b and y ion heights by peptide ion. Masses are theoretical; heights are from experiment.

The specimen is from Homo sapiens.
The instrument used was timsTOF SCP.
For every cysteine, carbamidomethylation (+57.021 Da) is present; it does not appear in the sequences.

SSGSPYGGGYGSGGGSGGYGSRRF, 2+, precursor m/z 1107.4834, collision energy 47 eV
319.125|0.736 = b4
322.187|0.517 = y2
579.241|0.681 = b6
622.342|0.363 = y5
636.262|1.000 = b7
750.305|0.517 = b9
970.390|0.264 = b11
1057.422|0.561 = b12

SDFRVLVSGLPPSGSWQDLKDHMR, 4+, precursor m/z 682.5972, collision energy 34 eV
253.622|0.827 = b4²⁺
306.159|0.802 = y2
359.698|0.691 = b6²⁺
400.216|0.531 = y6²⁺
443.218|0.839 = y3
506.236|0.642 = b4
537.801|0.617 = b10²⁺
558.245|0.988 = y4
614.798|0.716 = y9²⁺
678.370|0.407 = b13²⁺
686.340|0.568 = y5
686.825|0.975 = y11²⁺
718.388|0.901 = b6
730.341|0.654 = y12²⁺
750.396|0.876 = b15²⁺
778.867|0.753 = y13²⁺
799.424|0.593 = y6
827.394|0.617 = y14²⁺
907.465|0.519 = b17²⁺
914.451|1.000 = y7
961.510|0.593 = b9
964.979|0.654 = b18²⁺
1005.497|0.543 = y18²⁺
1074.594|0.556 = b10
1085.568|0.284 = b20²⁺

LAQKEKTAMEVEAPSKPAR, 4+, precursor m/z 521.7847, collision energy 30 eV
246.156|0.392 = y2
328.198|0.854 = y6²⁺
343.209|0.938 = y3
363.716|0.861 = y7²⁺
441.282|0.423 = b4
471.304|0.392 = y4
477.772|0.569 = y9²⁺
501.276|0.377 = b9²⁺
542.293|0.554 = y10²⁺
558.336|0.769 = y5
570.325|0.346 = b5
607.814|0.408 = y11²⁺
615.332|0.400 = b11²⁺
643.332|0.192 = y12²⁺
655.389|1.000 = y6
698.420|0.415 = b6
726.426|0.885 = y7
757.903|0.492 = y14²⁺
807.414|0.431 = b15²⁺
855.468|0.177 = y8
870.504|0.592 = b8
871.461|0.669 = b16²⁺
954.537|0.400 = y9
955.506|0.423 = b18²⁺

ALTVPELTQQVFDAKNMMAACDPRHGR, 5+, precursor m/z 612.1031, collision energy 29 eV
232.140|0.528 = y2
311.680|0.858 = y5²⁺
369.194|0.736 = y6²⁺
449.209|0.538 = y7²⁺
482.297|0.377 = b5
484.728|0.972 = y8²⁺
520.246|0.896 = y9²⁺
585.766|1.000 = y10²⁺
611.340|0.255 = b6
622.353|0.660 = y5
708.308|0.708 = y12²⁺
737.380|0.236 = y6
897.411|0.302 = y7
938.922|0.490 = y16²⁺
953.530|0.972 = b9
1223.580|0.198 = y21²⁺

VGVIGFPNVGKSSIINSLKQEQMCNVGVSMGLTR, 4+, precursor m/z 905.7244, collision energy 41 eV
256.166|0.800 = b3
276.167|0.689 = y2
369.250|0.578 = b4
389.251|1.000 = y3
426.271|0.322 = b5
446.272|0.622 = y4
460.255|0.567 = y9²⁺
573.340|0.467 = b6
577.313|0.300 = y5
578.330|0.211 = b12²⁺
664.345|0.289 = y6
734.930|0.511 = b15²⁺
763.413|0.745 = y7
784.435|0.467 = b8
791.951|0.911 = b16²⁺
820.435|0.733 = y8
883.504|0.433 = b9
919.440|0.411 = y16²⁺
919.503|0.133 = y9
1019.498|0.511 = y18²⁺

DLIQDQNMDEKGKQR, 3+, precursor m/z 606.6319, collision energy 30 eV
229.118|0.515 = b2
303.178|0.189 = y2
308.698|0.135 = y5²⁺
342.202|0.054 = b3
373.219|0.100 = y6²⁺
430.733|0.191 = y7²⁺
431.272|0.129 = y3
470.261|0.118 = b4
488.294|0.766 = y4
496.253|0.087 = y8²⁺
553.275|0.172 = y9²⁺
585.288|0.108 = b5
616.389|0.222 = y5
617.304|0.540 = y10²⁺
665.801|0.093 = b11²⁺
674.817|1.000 = y11²⁺
738.847|0.357 = y12²⁺
745.432|0.166 = y6
795.389|0.639 = y13²⁺
827.389|0.102 = b7
851.931|0.129 = y14²⁺
860.458|0.452 = y7
991.499|0.203 = y8
1073.457|0.062 = b9
1105.542|0.095 = y9
1233.600|0.056 = y10

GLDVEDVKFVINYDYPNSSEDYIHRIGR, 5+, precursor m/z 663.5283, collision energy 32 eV
232.140|0.163 = y2
286.140|0.107 = b3
319.696|0.054 = y5²⁺
345.224|0.115 = y3
376.238|0.056 = y6²⁺
385.208|0.071 = b4
457.770|0.282 = y7²⁺
501.326|0.067 = y4
514.251|0.102 = b5
515.283|0.234 = y8²⁺
551.793|0.077 = b10²⁺
579.804|0.189 = y9²⁺
608.335|0.146 = b11²⁺
623.320|0.334 = y10²⁺
629.278|0.061 = b6
638.385|0.069 = y5
665.356|0.119 = b12²⁺
666.836|0.645 = y11²⁺
723.858|0.307 = y12²⁺
728.346|0.069 = b7
746.888|0.092 = b13²⁺
751.469|0.055 = y6
772.384|1.000 = y13²⁺
804.401|0.094 = b14²⁺
853.916|0.276 = y14²⁺
856.441|0.009 = b8
911.429|0.219 = y15²⁺
914.532|0.060 = y7
934.459|0.043 = b16²⁺
992.961|0.024 = y16²⁺
1003.509|0.077 = b9
1029.559|0.077 = y8
1049.983|0.065 = y17²⁺
1102.578|0.067 = b10
1106.525|0.085 = y18²⁺
1156.059|0.048 = y19²⁺
1158.601|0.029 = y9
1215.662|0.021 = b11
1229.593|0.033 = y20²⁺
1329.705|0.039 = b12

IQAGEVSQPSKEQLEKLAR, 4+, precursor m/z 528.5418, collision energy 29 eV
242.150|1.000 = b2
313.187|0.485 = b3
359.240|0.233 = y3
365.235|0.466 = y6²⁺
487.335|0.427 = y4
493.785|0.738 = y8²⁺
499.251|0.330 = b5
557.833|0.573 = y9²⁺
601.349|0.524 = y10²⁺
616.378|0.437 = y5
627.820|0.583 = b12²⁺
649.875|0.670 = y11²⁺
685.352|0.214 = b7
713.904|0.553 = y12²⁺
729.462|0.563 = y6
757.420|0.922 = y13²⁺
806.954|0.650 = y14²⁺
857.520|0.369 = y7
986.563|0.330 = y8
1114.658|0.087 = y9

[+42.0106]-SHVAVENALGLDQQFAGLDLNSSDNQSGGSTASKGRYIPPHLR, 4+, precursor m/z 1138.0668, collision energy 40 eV
366.177|0.779 = b3
437.214|0.706 = b4
536.283|0.515 = b5
618.870|1.000 = y10²⁺
665.325|0.132 = b6
752.873|0.559 = b14²⁺
826.407|0.897 = b15²⁺
848.966|0.706 = y16²⁺
850.405|0.897 = b8
963.489|0.868 = b9
1020.511|0.309 = b10